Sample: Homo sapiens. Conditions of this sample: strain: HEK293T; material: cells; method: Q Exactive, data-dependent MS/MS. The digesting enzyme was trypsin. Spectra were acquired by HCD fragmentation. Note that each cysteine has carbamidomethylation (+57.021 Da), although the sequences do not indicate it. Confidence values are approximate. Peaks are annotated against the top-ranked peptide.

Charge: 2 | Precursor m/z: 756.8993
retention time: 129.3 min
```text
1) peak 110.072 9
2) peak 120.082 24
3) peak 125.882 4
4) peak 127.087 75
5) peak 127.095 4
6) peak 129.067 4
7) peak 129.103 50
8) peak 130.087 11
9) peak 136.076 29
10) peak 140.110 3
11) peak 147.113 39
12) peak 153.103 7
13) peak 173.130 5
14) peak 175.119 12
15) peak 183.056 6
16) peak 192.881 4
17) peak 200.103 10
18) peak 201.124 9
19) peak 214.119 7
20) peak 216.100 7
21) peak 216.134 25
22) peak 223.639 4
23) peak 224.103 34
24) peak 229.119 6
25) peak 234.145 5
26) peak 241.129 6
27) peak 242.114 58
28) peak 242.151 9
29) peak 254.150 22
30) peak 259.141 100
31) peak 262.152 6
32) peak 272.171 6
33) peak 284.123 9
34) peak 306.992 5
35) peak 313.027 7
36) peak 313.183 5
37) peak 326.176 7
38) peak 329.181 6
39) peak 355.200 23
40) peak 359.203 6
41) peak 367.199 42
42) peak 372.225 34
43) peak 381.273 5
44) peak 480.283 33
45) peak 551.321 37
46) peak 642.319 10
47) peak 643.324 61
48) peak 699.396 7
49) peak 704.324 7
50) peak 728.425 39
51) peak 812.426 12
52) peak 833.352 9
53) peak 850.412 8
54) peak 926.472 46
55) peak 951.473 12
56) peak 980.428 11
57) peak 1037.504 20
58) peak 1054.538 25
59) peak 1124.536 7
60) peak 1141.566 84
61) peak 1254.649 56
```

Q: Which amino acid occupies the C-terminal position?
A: K = lysine.

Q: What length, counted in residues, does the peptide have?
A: A total of 13 residues.

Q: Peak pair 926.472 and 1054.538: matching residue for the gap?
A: The observed gap, 128.066, agrees with the residue mass of glutamine (Q), 128.059.

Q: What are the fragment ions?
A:
259.141 b2+
1141.566 y10+
242.114 b2-NH3+
1254.649 y11+
129.103 y1-H2O+
926.472 y8+
367.199 y3+
147.113 y1+
551.321 y5+
372.225 b3+
480.283 y4+
136.076 imm. Y
1054.538 y9+
120.082 imm. F
355.200 b3-NH3+
1037.504 y9-NH3+
812.426 y7+
130.087 y1-NH3+
242.151 internal-ALG
201.124 internal-LS
1124.536 y10-NH3+
216.100 internal-SQ
329.181 internal-LSQ
241.129 b2-H2O+
173.130 internal-LS-CO

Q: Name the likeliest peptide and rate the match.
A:
1. [+43.0058]-SKLSQNNFALGYK (0.99)

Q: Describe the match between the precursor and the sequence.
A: Referenced to the computed m/z of 756.8939, the error is +7.1 ppm.